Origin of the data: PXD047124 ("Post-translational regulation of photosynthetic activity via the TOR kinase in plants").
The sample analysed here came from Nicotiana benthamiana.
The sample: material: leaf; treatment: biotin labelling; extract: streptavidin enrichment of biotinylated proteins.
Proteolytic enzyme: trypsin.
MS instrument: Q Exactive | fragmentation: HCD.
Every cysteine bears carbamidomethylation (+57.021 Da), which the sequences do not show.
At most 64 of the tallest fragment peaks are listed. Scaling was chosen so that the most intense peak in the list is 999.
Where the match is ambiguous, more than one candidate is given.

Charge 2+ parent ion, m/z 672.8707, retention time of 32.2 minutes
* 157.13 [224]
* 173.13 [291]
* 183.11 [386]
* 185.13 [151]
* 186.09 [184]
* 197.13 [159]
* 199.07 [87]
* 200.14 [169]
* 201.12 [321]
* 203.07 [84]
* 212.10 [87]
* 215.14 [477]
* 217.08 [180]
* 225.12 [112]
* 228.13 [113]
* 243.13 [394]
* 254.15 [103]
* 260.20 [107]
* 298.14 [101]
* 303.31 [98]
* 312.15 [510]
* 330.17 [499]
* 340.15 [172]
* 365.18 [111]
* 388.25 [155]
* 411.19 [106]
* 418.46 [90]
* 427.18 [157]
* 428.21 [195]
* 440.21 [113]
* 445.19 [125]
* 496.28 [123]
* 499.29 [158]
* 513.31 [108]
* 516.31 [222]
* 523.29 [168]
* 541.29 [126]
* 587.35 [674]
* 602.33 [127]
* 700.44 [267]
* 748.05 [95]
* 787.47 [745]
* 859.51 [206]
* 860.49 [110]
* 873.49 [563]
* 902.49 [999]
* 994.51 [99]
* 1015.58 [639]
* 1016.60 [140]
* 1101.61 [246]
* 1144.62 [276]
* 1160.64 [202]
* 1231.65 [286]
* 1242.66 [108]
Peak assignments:
mz,ion
260.20,y2 +IK
388.25,y3 +Q
516.31,y4 +Q
587.35,y5 +A
700.44,y6 +I
787.47,y7 +S
902.49,y8 +D
1015.58,y9 +L
1144.62,y10 +E
1231.65,y11 +S
201.12,b2 +LS
330.17,b3 +E
499.29,y4-NH3
183.11,b2-H2O
312.15,b3-H2O
173.13,a2
157.13,IA-CO internal
185.13,IA internal
199.07,SE-H2O internal
203.07,DS internal
215.14,EL-CO internal
217.08,SE internal
225.12,EL-H2O internal
243.13,EL internal
445.19,SELD internal
Leading candidate: LSELDSIAQQIK (high)
Modified residues: none
Precursor error: -2.1 ppm
Matched intensity: 66%
Backbone bonds with an ion: 10 of 11